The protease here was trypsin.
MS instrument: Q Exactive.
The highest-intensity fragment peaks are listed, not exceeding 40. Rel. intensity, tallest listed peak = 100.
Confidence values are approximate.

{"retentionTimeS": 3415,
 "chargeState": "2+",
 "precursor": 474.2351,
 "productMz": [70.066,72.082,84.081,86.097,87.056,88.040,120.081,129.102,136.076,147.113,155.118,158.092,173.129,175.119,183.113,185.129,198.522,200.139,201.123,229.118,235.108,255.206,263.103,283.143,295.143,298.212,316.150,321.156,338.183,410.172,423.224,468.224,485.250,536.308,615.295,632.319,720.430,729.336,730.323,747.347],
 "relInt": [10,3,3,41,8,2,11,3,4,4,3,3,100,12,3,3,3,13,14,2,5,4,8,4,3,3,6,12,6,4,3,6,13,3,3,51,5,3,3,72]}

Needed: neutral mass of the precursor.
Applying (m/z − 1.00728) × 2 yields 946.456 Da.

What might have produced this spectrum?
SLDFFYR, confident

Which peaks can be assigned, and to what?
a2 = 173.129 | y5 = 747.347 | y4 = 632.319 | Imm-L/I = 86.097 | b2 = 201.123 | y3 = 485.250 | y2-NH3 = 321.156 | y1 = 175.119 | Imm-F = 120.081 | int DF = 263.103 | y3-NH3 = 468.224 | y2 = 338.183 | b3 = 316.150 | int DF-CO = 235.108 | Imm-Y = 136.076 | int DFF = 410.172 | y1-NH3 = 158.092 | y5-H2O = 729.336 | b2-H2O = 183.113 | y5-NH3 = 730.323 | y4-NH3 = 615.295 | int FF = 295.143 | int LD = 229.118 | Imm-D = 88.040

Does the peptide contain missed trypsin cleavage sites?
Zero missed sites.

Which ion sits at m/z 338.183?
What appears at m/z 338.183 is y2, namely the last 2 residues (YR), charge 1+.

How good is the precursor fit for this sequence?
The error is +0.8 ppm, given a calculated m/z of 474.2347.

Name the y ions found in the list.
y1, y2, y3, y4 and y5.